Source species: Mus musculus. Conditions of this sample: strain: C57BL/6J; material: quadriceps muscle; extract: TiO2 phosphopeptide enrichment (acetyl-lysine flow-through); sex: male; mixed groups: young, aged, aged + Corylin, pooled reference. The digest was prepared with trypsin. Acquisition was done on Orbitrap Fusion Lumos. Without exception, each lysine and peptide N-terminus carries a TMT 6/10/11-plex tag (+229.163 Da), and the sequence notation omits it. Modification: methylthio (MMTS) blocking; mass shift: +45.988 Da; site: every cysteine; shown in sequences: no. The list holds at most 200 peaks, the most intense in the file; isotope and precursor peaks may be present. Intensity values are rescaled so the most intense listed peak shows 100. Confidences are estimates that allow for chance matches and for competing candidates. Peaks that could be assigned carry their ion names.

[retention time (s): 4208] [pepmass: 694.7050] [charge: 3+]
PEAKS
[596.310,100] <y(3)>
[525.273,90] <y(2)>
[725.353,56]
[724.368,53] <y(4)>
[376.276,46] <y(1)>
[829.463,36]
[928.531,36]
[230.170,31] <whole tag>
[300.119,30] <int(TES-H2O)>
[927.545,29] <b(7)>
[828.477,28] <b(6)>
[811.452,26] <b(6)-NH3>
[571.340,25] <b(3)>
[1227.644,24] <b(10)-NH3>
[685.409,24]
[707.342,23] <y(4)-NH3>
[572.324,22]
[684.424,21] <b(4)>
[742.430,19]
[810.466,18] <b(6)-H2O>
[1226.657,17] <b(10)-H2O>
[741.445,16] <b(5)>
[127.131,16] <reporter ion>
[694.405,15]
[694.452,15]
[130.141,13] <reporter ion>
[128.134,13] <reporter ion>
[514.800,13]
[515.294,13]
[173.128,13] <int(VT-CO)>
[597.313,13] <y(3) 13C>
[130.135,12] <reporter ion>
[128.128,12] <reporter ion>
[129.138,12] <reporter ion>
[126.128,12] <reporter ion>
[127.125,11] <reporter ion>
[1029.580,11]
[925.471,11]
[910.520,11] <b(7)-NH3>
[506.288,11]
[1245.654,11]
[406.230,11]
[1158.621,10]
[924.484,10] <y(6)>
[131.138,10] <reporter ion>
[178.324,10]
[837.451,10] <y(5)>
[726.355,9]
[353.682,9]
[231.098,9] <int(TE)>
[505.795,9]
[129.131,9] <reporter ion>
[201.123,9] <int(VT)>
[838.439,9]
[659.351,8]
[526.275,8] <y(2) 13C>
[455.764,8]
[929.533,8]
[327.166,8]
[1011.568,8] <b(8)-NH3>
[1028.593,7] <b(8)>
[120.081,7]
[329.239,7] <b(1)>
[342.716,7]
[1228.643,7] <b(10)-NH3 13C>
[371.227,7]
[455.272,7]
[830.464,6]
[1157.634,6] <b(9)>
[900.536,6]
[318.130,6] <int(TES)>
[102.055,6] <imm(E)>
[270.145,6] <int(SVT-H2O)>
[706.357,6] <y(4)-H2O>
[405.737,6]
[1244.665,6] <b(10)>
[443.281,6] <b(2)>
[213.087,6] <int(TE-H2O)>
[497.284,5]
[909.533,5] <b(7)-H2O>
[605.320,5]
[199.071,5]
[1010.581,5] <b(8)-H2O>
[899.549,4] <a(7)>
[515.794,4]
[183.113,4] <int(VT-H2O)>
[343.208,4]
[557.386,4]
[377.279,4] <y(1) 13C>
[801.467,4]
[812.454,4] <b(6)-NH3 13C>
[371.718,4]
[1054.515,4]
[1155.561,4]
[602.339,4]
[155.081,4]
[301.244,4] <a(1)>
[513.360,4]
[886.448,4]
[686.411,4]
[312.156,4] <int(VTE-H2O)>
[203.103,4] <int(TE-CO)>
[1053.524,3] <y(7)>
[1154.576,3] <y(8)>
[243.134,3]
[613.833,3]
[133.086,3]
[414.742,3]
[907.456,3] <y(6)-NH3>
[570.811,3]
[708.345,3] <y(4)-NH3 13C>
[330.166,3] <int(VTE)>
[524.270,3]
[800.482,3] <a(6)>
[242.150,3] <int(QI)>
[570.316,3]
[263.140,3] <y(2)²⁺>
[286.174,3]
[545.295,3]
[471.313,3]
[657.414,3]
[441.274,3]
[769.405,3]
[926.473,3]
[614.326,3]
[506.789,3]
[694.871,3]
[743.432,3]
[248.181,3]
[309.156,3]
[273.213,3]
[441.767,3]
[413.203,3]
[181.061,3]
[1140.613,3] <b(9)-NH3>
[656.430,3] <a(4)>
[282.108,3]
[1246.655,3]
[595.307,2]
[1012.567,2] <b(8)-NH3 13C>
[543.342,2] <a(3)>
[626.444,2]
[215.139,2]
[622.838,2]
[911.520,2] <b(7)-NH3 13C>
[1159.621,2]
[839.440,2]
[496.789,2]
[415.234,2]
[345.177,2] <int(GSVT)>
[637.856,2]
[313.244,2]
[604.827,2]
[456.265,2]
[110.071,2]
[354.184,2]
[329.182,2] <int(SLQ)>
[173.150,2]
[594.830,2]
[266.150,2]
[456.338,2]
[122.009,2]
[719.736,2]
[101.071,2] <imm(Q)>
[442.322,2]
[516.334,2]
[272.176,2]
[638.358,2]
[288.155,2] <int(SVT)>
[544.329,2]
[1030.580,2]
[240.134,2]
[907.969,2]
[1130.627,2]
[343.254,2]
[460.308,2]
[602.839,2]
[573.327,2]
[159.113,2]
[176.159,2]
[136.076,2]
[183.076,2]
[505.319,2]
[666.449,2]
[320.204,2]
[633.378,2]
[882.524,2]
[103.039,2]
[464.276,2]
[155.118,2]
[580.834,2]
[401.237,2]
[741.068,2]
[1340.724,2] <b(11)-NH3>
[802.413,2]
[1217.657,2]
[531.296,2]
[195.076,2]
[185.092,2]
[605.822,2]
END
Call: VNQIGSVTESLQACK via the M+1 peak - likely, 80%